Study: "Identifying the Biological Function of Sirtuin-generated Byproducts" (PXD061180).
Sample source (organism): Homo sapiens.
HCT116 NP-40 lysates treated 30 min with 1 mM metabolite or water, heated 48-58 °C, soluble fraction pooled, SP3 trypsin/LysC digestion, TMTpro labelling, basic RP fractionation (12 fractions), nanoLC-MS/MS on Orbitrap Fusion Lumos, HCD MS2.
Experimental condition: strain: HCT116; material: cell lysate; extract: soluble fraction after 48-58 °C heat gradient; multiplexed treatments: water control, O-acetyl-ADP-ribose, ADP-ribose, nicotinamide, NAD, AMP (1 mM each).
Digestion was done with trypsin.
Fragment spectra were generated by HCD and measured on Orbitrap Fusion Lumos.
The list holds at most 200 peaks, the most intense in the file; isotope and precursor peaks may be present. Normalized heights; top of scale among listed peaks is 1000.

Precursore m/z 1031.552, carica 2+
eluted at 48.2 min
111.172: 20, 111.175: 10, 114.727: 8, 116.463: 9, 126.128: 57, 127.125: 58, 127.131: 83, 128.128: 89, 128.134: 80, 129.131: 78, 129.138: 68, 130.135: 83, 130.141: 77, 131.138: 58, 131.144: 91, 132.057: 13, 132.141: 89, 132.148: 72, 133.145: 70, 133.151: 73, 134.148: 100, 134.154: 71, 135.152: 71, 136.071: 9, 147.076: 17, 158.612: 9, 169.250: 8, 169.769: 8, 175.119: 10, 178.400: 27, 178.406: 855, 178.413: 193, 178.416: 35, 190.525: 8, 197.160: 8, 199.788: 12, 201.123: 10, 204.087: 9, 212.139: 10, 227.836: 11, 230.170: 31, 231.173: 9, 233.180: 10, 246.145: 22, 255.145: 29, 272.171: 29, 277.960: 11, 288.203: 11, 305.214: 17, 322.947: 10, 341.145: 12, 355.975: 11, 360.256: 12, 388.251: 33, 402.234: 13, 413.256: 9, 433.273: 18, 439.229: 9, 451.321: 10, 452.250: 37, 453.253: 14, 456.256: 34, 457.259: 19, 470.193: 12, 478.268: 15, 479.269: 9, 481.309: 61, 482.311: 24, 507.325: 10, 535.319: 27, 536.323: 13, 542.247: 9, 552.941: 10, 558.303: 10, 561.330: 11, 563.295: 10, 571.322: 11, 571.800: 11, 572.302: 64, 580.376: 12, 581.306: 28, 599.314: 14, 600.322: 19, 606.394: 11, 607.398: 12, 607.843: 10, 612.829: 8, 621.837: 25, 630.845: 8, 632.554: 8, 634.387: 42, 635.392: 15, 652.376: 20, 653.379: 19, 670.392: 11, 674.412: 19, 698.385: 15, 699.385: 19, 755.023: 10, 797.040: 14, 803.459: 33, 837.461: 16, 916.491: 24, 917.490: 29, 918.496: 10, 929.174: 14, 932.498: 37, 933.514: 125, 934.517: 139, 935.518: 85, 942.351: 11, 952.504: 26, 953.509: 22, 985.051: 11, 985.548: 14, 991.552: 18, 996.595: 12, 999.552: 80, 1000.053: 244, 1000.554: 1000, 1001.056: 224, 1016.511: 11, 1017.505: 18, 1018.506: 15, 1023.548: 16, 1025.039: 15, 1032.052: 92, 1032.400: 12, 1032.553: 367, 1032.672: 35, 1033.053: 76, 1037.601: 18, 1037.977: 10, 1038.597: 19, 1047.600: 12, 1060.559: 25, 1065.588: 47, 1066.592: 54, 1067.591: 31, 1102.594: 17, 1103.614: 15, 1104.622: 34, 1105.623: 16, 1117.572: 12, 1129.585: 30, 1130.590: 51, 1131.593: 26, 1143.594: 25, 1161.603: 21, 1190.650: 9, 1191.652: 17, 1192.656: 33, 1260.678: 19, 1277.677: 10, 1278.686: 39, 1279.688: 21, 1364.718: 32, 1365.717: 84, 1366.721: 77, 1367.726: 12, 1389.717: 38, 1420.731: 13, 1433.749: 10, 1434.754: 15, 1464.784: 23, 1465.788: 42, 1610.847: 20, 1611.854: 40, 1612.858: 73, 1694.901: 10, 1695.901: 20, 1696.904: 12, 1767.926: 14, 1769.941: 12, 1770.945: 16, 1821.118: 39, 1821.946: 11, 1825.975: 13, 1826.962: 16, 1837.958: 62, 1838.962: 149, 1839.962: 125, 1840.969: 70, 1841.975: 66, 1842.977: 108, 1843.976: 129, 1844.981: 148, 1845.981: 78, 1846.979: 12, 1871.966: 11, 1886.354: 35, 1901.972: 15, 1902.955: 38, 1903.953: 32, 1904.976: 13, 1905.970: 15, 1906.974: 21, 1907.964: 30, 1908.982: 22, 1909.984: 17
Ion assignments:
- y1, 175.119
- y2, 272.171
- y4, 456.256
- y6, 652.376
- y9, 933.514
- y11, 1103.614
- y12, 1190.650
- y13, 1277.677
- y14, 1364.718
- y16, 1610.847
- b1, 452.250
- b2, 599.314
- b3, 698.385
- b7, 1016.511
- b8, 1129.585
- y2-NH3, 255.145
- y4-NH3, 439.229
- y9-NH3, 916.491
- b2-CH4SO, 535.319
- b2-H2O, 581.306
- b3-CH4SO, 634.387
- b7-CH4SO, 952.504
- b8-CH4SO, 1065.588
- a2, 571.322
- a3, 670.392
- precursor-CH4SO^2+, 999.552
- intact tag, 305.214
- reporter, 126.128
- reporter, 127.125
- reporter, 127.131
- reporter, 128.128
- reporter, 128.134
- reporter, 129.131
- reporter, 129.138
- reporter, 130.135
- reporter, 130.141
- reporter, 131.138
- reporter, 131.144
- reporter, 132.141
- reporter, 132.148
- reporter, 133.145
- reporter, 133.151
- reporter, 134.148
- reporter, 134.154
- reporter, 135.152
- b1 iso1, 453.253
- y4 iso1, 457.259
- b2-CH4SO iso1, 536.323
- b3-CH4SO iso1, 635.392
- y9 iso1, 934.517
- y9 iso2, 935.518
- b7-CH4SO iso1, 953.509
- b8-CH4SO iso1, 1066.592
- b8-CH4SO iso2, 1067.591
Likeliest peptide: (tmtpro)-M(ox)FVSSSGLPPSPVPSPR
Confidence in the match: probable
Mods: a TMTpro tag on the N-terminus and oxidation on M1
Formula: C86[13C]7H149N21[15N]2O27S
Theoretical neutral mass: 2061.0890 Da
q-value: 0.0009
Order taken from the database: P9-S11, P12-V13, P14-S15